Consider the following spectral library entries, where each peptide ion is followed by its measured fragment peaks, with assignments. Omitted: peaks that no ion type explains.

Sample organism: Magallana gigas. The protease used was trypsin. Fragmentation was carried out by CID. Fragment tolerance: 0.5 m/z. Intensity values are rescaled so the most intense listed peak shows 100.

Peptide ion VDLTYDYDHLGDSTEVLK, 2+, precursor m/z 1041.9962
676.5 31 y(6)
677.5 7 y(6)+i
791.5 6 y(7)
828.2 15 y(14)^2
848.4 40 y(8)
849.5 10 y(8)+i
854.0 8 b(15)-H2O^2
878.8 18 y(15)^2
912.6 6 b(16)^2
926.0 11 y(16)-H2O^2
935.3 100 y(16)^2
961.6 17 y(9)
962.5 7 y(9)+i
1033.0 7 precursor-H2O^2
1098.6 29 y(10)
1099.7 13 y(10)+i
1122.5 14 b(9)
1123.5 6 b(9)+i
1213.6 18 y(11)
1214.7 7 y(11)+i
1235.5 26 b(10)
1236.6 12 b(10)+i
1376.7 26 y(12)
1377.7 14 y(12)+i
1407.6 31 b(12)
1408.6 17 b(12)+i
1491.7 21 y(13)
1492.7 12 y(13)+i
1654.7 8 y(14)
1724.7 10 b(15)
1823.7 14 b(16)
1824.7 10 b(16)+i
1936.8 8 b(17)
1937.9 7 b(17)+i
Est. probability: 99%

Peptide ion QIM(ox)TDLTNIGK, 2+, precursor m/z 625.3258
204.1 3 y(2)
317.3 2 y(3)
372.1 3 b(3)-NH3
431.3 3 y(4)
504.8 3 y(9)^2
532.4 6 y(5)
588.3 4 b(5)-NH3
616.4 100 precursor-H2O^2
645.4 4 y(6)
701.2 4 b(6)-NH3
760.5 3 y(7)
802.4 2 b(7)-NH3
861.5 5 y(8)
1008.5 4 y(9)
1029.5 9 b(9)-NH3
1046.6 1 b(9)
Est. probability: 99%

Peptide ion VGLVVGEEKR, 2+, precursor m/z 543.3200
175.1 10 y(1)
270.2 13 b(3)
303.3 39 y(2)
341.4 15 a(4)
369.2 25 b(4)
408.9 25 y(7)^2
432.5 10 y(3)
465.5 26 y(8)^2
468.3 11 b(5)
494.0 28 y(9)^2
525.3 34 b(6)
526.3 14 b(6)+i
534.4 37 precursor-H2O^2
561.4 11 y(4)
618.4 100 y(5)
619.4 18 y(5)+i
717.5 95 y(6)
718.5 26 y(6)+i
783.4 19 b(8)
816.5 25 y(7)
Est. probability: 99%